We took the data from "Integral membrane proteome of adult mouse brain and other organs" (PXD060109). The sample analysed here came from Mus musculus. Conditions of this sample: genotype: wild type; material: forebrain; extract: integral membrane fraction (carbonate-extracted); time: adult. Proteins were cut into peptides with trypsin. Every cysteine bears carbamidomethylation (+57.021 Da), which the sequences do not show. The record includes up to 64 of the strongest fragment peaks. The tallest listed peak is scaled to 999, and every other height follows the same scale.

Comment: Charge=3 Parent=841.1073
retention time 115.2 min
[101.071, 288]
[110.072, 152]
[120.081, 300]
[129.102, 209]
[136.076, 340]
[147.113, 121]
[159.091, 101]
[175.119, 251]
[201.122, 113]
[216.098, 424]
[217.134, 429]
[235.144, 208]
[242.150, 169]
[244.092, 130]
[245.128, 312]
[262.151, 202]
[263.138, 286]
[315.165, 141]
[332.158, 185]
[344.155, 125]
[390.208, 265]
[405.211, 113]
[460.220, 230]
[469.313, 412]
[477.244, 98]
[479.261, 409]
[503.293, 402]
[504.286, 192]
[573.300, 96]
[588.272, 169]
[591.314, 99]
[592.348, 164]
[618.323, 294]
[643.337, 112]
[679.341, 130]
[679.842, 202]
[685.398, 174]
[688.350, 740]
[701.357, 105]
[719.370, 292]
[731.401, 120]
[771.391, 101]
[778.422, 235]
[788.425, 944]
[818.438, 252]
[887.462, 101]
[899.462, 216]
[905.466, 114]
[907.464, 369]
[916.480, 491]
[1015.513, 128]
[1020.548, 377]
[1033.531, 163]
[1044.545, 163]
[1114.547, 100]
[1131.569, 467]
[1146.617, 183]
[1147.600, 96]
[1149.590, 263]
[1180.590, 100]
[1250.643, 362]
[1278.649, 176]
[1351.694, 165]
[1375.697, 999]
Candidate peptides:
- VYLQSQVSQIPFSQQGLDIQSR 99%
Modifications: none; Share of listed intensity explained: 70%; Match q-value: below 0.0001; Protein match: Sprouty-related, EVH1 domain-containing protein 1 (Spred1, Q924S8); Location: 187-208; Precursor neutral mass: 2520.300 Da; Order taken from the database: V1-Y2, L3-Q4
Peak annotations:
[101.071, 288] (imm(Q))
[110.072, 152] (n/a)
[120.081, 300] (imm(F))
[129.102, 209] (n/a)
[136.076, 340] (imm(Y))
[147.113, 121] (n/a)
[159.091, 101] (n/a)
[175.119, 251] (y1)
[201.122, 113] (n/a)
[216.098, 424] (QS internal)
[217.134, 429] (n/a)
[235.144, 208] (a2)
[242.150, 169] (LQ internal)
[244.092, 130] (n/a)
[245.128, 312] (b2-H2O)
[262.151, 202] (y2)
[263.138, 286] (b2)
[315.165, 141] (SQV internal)
[332.158, 185] (PFS internal)
[344.155, 125] (QSQ internal)
[390.208, 265] (y3)
[405.211, 113] (YLQ internal)
[460.220, 230] (PFSQ internal)
[469.313, 412] (n/a)
[477.244, 98] (n/a)
[479.261, 409] (n/a)
[503.293, 402] (y4)
[504.286, 192] (b4)
[573.300, 96] (b5-H2O)
[588.272, 169] (n/a)
[591.314, 99] (b5)
[592.348, 164] (n/a)
[618.323, 294] (y5)
[643.337, 112] (n/a)
[679.341, 130] (y12-H2O++)
[679.842, 202] (y12-NH3++)
[685.398, 174] (n/a)
[688.350, 740] (y12++)
[701.357, 105] (b6-H2O)
[719.370, 292] (b6)
[731.401, 120] (y6)
[771.391, 101] (y7-NH3)
[778.422, 235] (n/a)
[788.425, 944] (y7)
[818.438, 252] (b7)
[887.462, 101] (b8-H2O)
[899.462, 216] (y8-NH3)
[905.466, 114] (b8)
[907.464, 369] (n/a)
[916.480, 491] (y8)
[1015.513, 128] (b9-H2O)
[1020.548, 377] (n/a)
[1033.531, 163] (b9)
[1044.545, 163] (y9)
[1114.547, 100] (y10-NH3)
[1131.569, 467] (y10)
[1146.617, 183] (b10)
[1147.600, 96] (n/a)
[1149.590, 263] (n/a)
[1180.590, 100] (n/a)
[1250.643, 362] (n/a)
[1278.649, 176] (y11)
[1351.694, 165] (n/a)
[1375.697, 999] (y12)